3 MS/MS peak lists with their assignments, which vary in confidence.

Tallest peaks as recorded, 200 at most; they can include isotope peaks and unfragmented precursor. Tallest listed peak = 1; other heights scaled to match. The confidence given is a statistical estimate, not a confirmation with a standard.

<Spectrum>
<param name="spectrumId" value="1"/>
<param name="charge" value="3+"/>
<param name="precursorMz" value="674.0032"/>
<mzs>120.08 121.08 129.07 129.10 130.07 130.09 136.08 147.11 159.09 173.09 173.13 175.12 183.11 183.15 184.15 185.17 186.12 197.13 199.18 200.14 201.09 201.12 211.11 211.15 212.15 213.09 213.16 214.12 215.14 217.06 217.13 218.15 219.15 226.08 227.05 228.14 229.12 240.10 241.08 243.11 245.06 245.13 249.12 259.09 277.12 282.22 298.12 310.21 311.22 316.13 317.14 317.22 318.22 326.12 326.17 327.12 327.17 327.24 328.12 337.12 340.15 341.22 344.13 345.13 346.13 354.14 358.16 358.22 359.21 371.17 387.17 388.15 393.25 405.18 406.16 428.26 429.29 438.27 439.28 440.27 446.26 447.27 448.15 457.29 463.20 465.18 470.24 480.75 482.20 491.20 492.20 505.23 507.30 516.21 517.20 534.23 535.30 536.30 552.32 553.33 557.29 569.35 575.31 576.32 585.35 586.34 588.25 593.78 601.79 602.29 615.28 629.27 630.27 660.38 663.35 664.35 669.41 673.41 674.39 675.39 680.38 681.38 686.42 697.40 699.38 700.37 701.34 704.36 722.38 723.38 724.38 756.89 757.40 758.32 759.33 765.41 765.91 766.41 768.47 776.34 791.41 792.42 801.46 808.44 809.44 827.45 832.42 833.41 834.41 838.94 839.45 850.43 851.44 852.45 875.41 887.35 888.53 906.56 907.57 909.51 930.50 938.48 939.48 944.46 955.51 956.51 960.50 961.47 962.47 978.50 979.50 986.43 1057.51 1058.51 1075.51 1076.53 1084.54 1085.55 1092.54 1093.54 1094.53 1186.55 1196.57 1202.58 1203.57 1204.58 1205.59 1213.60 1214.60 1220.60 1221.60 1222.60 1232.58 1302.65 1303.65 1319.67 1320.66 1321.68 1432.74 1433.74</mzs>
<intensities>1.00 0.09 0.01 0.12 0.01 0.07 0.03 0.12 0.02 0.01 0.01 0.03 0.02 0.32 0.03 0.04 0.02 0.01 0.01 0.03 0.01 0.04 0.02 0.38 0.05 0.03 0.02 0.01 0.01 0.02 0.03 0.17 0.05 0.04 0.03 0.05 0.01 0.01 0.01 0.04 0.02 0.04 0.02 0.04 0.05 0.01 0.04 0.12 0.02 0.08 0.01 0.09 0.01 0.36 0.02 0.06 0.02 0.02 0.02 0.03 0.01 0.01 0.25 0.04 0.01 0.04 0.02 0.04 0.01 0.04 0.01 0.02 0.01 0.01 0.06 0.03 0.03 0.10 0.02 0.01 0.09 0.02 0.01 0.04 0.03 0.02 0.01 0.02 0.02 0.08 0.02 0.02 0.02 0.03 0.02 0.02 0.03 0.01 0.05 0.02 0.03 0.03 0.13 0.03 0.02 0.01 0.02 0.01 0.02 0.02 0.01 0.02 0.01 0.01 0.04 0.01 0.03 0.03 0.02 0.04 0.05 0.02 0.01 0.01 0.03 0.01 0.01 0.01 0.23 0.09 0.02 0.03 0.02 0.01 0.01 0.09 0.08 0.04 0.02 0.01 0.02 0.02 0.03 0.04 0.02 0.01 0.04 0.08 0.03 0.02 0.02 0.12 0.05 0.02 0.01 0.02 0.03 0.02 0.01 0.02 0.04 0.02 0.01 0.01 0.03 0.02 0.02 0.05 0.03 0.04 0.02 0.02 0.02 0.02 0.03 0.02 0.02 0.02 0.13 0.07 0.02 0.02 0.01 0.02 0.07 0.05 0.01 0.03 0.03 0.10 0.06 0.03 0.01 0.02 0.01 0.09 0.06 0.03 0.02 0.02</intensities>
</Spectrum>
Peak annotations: 120.08 immonium F, 211.15 int. PL, 326.12 b3-18, 183.15 int. PL-28, 344.13 b3, 722.38 y6, 218.15 y2, 1092.54 y9, 575.31 y5, 129.10 y1-18, 310.21 int. PLV, 147.11 y1, 850.43 y7, 438.27 int. PLVQ, 1220.60 y10, 765.41 y13^2, 1319.67 y11, 446.26 y4, 317.22 y3, 121.08 immonium F+i, 723.38 y6+i, 833.41 y7-17, 316.13 a3, 765.91 y13^2+i, 491.20 b4, 1203.57 y10-17, 130.09 y1-17, 1093.54 y9+i, 406.16 int. FEE, 1221.60 y10+i, 1320.66 y11+i, 327.12 b3-18+i, 228.14 int. VQ, 961.47 y8-17, 680.38 int. PLVQNQ, 1204.58 y10-17+i, 851.44 y7+i, 277.12 int. FE, 552.32 int. PLVQN, 212.15 int. PL+i, 219.15 y2+i, 978.50 y8, 766.41 y13^2+2i, 832.42 y7-18, 371.17 int. QNQ, 358.22 int. FPL, 245.13 int. FP, 457.29 int. VFPL, 243.11 int. QN, 345.13 b3+i, 201.12 y2-17, 259.09 int. EE, 185.17 int. LV-28, 756.89 y13-17^2, 200.14 y2-18, 834.41 y7-17+i, 1075.51 y9-17, 227.05 b2-18, 217.13 int. FP-28, 557.29 y5-18, 184.15 int. PL-28+i, 576.32 y5+i, 1321.68 y11+2i, 463.20 a4, 962.47 y8-17+i, 1222.60 y10+2i, 428.26 y4-18, 588.25 b5, 757.40 y13-17^2+i, 1432.74 y12, 492.20 b4+i, 217.06 a2, 439.28 int. PLVQ+i, 979.50 y8+i, 447.27 y4+i, 311.22 int. PLV+i, 1302.65 y11-17, 1202.58 y10-18, 724.38 y6+2i, 505.23 int. FEEV, 681.38 int. PLVQNQ+i, 249.12 int. FE-28, 1433.74 y12+i, 358.16 int. EEV, 213.16 int. LV, 838.94 y14^2, 245.06 b2, 480.75 y8-18^2, 553.33 int. PLVQN+i, 1205.59 y10-17+2i, 405.18 int. QFE, 701.34 b6, 229.12 int. EV, 387.17 int. QFE-18, 317.14 a3+i, 318.22 y3+i, 241.08 int. EE-18, 1303.65 y11-17+i, 470.24 int. VQNQ, 340.15 int. EEV-18, 341.22 int. LVQ
Rank 1: C(+39.99)TVFPLVQNQQFEEVAK, leaning
Neutral mass: 2018.988 Da

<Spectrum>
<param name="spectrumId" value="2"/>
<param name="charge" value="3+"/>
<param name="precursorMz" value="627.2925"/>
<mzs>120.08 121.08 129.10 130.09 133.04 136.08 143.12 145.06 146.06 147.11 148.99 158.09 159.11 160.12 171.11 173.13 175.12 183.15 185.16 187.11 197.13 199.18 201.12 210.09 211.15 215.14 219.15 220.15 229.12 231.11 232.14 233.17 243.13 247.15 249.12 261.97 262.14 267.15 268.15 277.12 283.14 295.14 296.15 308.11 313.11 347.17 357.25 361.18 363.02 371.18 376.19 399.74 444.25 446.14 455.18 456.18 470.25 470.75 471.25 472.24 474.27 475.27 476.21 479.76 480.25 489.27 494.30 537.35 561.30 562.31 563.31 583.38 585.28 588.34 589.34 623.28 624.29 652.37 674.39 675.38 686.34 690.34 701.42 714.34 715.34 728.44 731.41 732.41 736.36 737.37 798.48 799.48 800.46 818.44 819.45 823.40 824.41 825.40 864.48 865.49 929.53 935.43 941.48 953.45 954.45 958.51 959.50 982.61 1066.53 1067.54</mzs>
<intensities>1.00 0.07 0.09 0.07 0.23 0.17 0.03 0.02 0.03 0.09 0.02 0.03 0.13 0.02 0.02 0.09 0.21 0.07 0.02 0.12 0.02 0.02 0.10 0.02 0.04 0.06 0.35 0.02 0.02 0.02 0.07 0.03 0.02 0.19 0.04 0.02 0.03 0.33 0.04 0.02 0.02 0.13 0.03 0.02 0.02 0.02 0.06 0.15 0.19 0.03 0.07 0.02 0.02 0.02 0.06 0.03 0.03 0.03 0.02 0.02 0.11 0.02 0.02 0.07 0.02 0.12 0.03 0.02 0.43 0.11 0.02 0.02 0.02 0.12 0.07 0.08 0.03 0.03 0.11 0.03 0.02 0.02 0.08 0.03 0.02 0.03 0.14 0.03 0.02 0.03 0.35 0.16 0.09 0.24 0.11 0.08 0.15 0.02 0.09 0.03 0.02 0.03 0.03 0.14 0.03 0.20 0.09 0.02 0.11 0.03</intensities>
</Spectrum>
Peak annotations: 120.08 immonium F, 561.30 y5, 219.15 a2, 818.44 y8, 175.12 y1, 247.15 b2, 136.08 immonium Y, 361.18 y3, 731.41 y7, 819.45 y8+i, 474.27 y4, 562.31 y5+i, 674.39 y6, 201.12 int. LS, 173.13 int. LS-28, 376.19 b3, 121.08 immonium F+i, 249.12 int. EF-28, 732.41 y7+i, 675.38 y6+i, 143.12 int. GL-28, 158.09 y1-17, 475.27 y4+i, 220.15 a2+i, 277.12 int. EF, 145.06 int. SG, 171.11 int. GL, 229.12 int. VE, 563.31 y5+2i
Rank 1: FVEFYGN(+0.98)GM(+15.99)SGLSLADR, fairly confident
Calculated monoisotopic mass: 1878.8458 Da | Neutral mass: 1878.856 Da

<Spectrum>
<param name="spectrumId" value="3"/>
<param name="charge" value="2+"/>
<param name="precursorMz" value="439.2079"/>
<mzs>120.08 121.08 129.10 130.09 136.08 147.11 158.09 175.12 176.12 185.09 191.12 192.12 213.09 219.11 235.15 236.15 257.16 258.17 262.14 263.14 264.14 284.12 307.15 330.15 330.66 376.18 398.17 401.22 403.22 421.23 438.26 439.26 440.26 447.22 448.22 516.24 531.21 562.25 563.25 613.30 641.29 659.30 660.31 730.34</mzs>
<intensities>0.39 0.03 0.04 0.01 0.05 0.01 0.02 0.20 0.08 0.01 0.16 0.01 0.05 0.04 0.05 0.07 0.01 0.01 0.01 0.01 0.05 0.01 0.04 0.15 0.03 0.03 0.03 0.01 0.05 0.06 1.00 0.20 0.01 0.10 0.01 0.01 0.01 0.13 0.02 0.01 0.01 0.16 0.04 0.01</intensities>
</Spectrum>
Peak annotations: 120.08 immonium F, 191.12 a2, 659.30 y6, 330.15 y6^2, 562.25 y5, 447.22 y4, 213.09 int. PD, 129.10 y1-18, 660.31 y6+i, 219.11 b2, 376.18 y3, 330.66 y6^2+i, 398.17 int. PDAN, 121.08 immonium F+i, 563.25 y5+i, 284.12 int. APD, 262.14 y2, 192.12 a2+i, 730.34 y7, 185.09 int. PD-28, 147.11 y1, 130.09 y1-17, 641.29 y6-18, 448.22 y4+i
Rank 1: FAPDANS(+27.99)K, fairly confident
Calculated monoisotopic mass: 876.3977 Da | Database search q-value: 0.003 | Neutral mass: 876.401 Da

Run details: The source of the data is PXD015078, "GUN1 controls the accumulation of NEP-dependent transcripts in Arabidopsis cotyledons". Species of origin: Arabidopsis thaliana. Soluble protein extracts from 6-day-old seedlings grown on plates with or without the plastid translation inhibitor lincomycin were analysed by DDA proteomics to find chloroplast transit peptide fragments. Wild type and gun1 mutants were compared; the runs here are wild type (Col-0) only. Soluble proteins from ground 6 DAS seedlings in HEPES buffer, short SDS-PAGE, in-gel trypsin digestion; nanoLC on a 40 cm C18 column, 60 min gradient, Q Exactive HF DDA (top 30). Proteins were proteolysed with trypsin.